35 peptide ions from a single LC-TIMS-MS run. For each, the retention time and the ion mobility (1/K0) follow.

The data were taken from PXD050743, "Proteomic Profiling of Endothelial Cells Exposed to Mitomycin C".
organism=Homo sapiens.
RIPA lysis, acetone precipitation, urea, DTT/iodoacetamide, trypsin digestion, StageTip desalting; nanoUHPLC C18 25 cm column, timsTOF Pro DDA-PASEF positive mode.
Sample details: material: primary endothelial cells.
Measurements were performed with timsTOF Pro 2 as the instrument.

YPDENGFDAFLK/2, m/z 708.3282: 44.4 min, 1/K0 0.983
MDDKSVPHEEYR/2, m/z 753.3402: 9.2 min, 1/K0 1.022
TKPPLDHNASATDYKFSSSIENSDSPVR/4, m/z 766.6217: 23.6 min, 1/K0 0.936
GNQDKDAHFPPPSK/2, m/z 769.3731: 8.6 min, 1/K0 1.035
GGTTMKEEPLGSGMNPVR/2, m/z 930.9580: 31.8 min, 1/K0 1.156
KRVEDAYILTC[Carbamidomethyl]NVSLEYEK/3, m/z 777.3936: 33.8 min, 1/K0 0.916
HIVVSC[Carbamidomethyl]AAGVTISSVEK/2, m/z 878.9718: 27.9 min, 1/K0 1.128
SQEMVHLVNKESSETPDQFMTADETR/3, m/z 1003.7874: 31.0 min, 1/K0 1.063
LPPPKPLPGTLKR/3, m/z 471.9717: 16.9 min, 1/K0 0.817
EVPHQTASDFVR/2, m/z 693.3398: 14.8 min, 1/K0 0.979
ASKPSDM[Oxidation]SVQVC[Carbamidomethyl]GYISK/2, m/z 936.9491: 25.3 min, 1/K0 1.153
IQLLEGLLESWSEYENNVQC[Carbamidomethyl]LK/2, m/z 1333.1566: 63.3 min, 1/K0 1.370
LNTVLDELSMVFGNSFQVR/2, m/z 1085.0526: 63.9 min, 1/K0 1.245
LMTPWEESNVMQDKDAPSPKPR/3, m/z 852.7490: 31.7 min, 1/K0 1.001
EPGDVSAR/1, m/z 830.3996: 8.7 min, 1/K0 1.073
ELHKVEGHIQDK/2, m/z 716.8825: 6.7 min, 1/K0 1.029
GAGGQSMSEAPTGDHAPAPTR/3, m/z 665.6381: 11.2 min, 1/K0 0.898
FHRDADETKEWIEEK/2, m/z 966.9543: 14.7 min, 1/K0 1.126
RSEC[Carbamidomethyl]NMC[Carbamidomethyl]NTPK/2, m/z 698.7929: 6.4 min, 1/K0 0.985
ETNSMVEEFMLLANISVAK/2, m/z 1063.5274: 62.9 min, 1/K0 1.325
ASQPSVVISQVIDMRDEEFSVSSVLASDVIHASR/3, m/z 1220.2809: 60.9 min, 1/K0 1.412
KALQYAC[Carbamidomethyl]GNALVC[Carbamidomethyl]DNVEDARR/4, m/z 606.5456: 21.8 min, 1/K0 0.842
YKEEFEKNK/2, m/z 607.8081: 6.5 min, 1/K0 0.934
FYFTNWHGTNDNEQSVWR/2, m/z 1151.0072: 41.1 min, 1/K0 1.249
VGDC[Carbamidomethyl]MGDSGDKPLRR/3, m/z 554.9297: 9.0 min, 1/K0 0.847
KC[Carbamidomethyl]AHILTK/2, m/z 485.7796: 6.3 min, 1/K0 0.835
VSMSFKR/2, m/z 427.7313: 12.0 min, 1/K0 0.779
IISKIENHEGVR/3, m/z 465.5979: 9.7 min, 1/K0 0.823
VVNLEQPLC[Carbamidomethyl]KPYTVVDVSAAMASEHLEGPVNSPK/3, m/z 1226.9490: 52.4 min, 1/K0 1.396
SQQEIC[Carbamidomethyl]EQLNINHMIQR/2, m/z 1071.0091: 34.5 min, 1/K0 1.247
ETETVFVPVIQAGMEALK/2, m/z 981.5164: 60.9 min, 1/K0 1.192
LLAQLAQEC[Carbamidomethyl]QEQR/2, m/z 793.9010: 23.2 min, 1/K0 1.037
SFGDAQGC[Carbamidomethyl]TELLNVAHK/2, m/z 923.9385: 30.4 min, 1/K0 1.171
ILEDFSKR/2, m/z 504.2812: 15.7 min, 1/K0 0.870
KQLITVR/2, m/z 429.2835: 12.0 min, 1/K0 0.810